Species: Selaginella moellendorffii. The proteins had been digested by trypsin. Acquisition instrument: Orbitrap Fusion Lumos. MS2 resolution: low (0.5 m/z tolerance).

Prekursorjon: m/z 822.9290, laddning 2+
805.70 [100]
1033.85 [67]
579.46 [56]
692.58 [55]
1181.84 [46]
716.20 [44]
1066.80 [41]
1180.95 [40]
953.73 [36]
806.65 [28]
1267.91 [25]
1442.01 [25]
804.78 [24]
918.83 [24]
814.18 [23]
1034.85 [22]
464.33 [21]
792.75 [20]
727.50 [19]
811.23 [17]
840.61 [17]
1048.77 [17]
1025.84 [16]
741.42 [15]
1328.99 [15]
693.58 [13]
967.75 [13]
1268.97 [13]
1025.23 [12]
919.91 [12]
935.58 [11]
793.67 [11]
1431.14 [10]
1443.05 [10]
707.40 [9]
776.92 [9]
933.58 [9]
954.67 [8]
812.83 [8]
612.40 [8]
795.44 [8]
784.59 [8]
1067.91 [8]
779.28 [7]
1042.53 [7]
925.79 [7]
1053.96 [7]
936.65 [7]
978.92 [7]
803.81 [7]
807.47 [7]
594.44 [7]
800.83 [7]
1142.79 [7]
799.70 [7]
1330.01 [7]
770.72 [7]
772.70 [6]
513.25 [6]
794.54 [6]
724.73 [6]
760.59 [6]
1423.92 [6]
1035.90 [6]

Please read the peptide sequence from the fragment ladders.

Neutral precursor mass: 1643.843 Da, from m/z 822.9290 at charge 2+.

y ions: C-terminus first, starting mass water plus a proton (19.018):
y ion 579.46: +560.44 = a gap of unknown composition
y ion 692.58: +113.12 = L/I
y ion 805.70: +113.12 = L/I
y ion 918.83: +113.13 = L/I
y ion 1033.85: +115.02 = D
y ion 1180.95: +147.10 = F
y ion 1267.91: +86.96 = S
y ion 1431.14: +163.23 = Y
From: last y ion; to: whole peptide (MH+); difference: 213.71 = a gap that could be D + V, or L/I + T

b series | from N-terminus | start H+ (1.007):
b ion 612.40: +611.39 = a gap of unknown composition
b ion 727.50: +115.10 = D
b ion 840.61: +113.11 = L/I
b ion 953.73: +113.12 = L/I
b ion 1066.80: +113.07 = L/I
b ion 1181.84: +115.04 = D
b ion 1328.99: +147.15 = F
b ion 1442.01: +113.02 = L/I
Gap between the last b ion and the whole peptide (MH+, less water): 184.83 = a gap that could be A + N, or G + K/Q

The steps fix [gap 213.71]YSFDLLLDFL[gap 184.83], where a mass stands for residues that they leave open. L is written for L/I.

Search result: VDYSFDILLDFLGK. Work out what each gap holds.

- VD: calculated 214.095, observed 213.71
- GK: calculated 185.116, observed 184.83
The whole peptide comes to 1643.845 Da, against 1643.843 measured.

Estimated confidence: 99%
Fragment assignments: [(579.46, "y5"), (594.44, "b5-H2O"), (612.40, "b5"), (692.58, "y6"), (693.58, "y6 13C"), (716.20, "y12++"), (727.50, "b6"), (805.70, "y7"), (806.65, "y7 13C"), (814.18, "precursor-H2O++"), (840.61, "b7"), (918.83, "y8"), (919.91, "y8 13C"), (925.79, "a8"), (953.73, "b8"), (954.67, "b8 13C"), (1033.85, "y9"), (1034.85, "y9 13C"), (1048.77, "b9-H2O"), (1066.80, "b9"), (1067.91, "b9 13C"), (1180.95, "y10"), (1181.84, "b10"), (1267.91, "y11"), (1268.97, "y11 13C"), (1328.99, "b11"), (1330.01, "b11 13C"), (1423.92, "b12-H2O"), (1431.14, "y12"), (1442.01, "b12"), (1443.05, "b12 13C")]